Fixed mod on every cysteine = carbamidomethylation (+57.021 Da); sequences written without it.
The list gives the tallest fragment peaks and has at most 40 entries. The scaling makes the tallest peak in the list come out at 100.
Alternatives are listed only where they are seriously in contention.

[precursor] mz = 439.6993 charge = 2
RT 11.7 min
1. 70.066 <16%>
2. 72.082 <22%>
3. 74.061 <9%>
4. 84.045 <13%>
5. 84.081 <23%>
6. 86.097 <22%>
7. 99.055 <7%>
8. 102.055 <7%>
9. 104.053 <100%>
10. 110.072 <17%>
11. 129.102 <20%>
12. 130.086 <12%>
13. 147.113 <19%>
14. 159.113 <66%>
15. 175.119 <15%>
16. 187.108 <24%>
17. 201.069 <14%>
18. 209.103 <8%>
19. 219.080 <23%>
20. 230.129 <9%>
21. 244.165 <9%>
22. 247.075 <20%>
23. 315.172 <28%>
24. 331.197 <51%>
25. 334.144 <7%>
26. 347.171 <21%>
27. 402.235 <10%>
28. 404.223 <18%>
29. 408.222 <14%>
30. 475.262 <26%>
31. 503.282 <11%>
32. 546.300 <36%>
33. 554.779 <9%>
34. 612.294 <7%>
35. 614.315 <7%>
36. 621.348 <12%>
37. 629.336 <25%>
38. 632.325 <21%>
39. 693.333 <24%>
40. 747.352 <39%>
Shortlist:
* MDETAPSK (99%)
PTMs: none | Mass error: -1.2 ppm | Matched intensity: 48% | Bonds covered: 6 of 7 | Protein: Acyl-CoA thioesterase 2 (EHO51_04635, A0A3G8M444) | Location: 1-8 | Precursor neutral mass: 877.384 Da | Residues the ladder does not order: P6-S7
Peak assignments:
70.07 → imm P
74.06 → imm T
84.05 → imm E-H2O
84.08 → imm K-NH3
102.06 → imm E
104.05 → imm M
129.10 → y1-H2O
130.09 → y1-NH3
147.11 → y1
219.08 → a2
247.08 → b2
331.20 → y3
402.24 → y4
503.28 → y5
614.32 → y6-H2O
632.33 → y6
747.35 → y7

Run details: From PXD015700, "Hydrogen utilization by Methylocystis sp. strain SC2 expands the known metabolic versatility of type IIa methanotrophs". This one is from Methylocystis hydrogenophila. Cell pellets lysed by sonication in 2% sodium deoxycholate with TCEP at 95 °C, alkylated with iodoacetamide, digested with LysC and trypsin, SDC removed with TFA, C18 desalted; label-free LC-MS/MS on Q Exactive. Sample conditions: strain: SC2; material: cells. Cleavage enzyme: trypsin. MS/MS acquired on Q Exactive.